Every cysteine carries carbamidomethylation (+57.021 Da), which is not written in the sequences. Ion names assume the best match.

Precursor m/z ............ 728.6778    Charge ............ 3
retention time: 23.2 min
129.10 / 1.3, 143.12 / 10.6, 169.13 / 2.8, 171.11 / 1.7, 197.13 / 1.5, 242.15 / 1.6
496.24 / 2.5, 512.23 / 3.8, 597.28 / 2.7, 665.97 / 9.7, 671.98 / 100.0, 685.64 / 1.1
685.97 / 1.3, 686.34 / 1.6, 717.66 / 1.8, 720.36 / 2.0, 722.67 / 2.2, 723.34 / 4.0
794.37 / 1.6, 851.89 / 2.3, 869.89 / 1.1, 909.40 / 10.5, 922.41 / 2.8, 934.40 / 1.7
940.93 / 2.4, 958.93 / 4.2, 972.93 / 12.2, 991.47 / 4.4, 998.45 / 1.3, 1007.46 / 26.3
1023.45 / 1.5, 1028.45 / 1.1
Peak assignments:
720.36: y6
991.47: y9 +PSS
496.24: y9^2
686.34: y12^2 +RHS
794.37: y14^2 +TD
851.89: y15^2 +D
909.40: y16^2 +D
958.93: y17^2 +V
1007.46: y18^2 +P
671.98: y18^3
171.11: b2 +GI
129.10: y1-H2O
998.45: y18-H2O^2
143.12: a2
722.67: prec-H2O^3
Match: GIPVDDTDRHSPSSPSPYEK
Estimated probability: 90%
Also possible: nothing close
Modified residues: none; Elemental formula: C93H142N26O35; Monoisotopic mass: 2183.0131 Da; Explained intensity: 77%; Backbone bonds with an ion: 8 of 19; Precursor neutral mass: 2183.012 Da; Residues whose order the peaks leave open: G1-I2, T7-D8, R9-S11, P12-S14, P15-K20

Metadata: Ion dissociation was performed by HCD. Origin: chemical peptide synthesis.